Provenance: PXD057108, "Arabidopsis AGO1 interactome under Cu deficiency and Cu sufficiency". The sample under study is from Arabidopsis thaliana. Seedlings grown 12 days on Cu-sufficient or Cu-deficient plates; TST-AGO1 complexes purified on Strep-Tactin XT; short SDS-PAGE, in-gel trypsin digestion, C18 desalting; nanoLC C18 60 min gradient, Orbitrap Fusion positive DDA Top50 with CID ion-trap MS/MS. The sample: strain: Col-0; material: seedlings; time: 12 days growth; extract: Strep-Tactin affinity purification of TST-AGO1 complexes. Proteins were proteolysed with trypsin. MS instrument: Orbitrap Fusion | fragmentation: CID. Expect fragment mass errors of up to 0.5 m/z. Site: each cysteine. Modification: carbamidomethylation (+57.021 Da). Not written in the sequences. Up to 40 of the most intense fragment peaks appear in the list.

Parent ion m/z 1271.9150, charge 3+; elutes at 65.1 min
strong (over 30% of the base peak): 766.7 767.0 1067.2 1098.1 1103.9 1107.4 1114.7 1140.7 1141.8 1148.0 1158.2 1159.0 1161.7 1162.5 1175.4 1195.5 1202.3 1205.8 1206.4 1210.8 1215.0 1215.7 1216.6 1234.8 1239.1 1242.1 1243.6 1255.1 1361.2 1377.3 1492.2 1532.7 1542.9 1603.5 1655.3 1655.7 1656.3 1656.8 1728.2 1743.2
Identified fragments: no ion series assigned
Peptide: unassigned
Observed mass: 3812.723 Da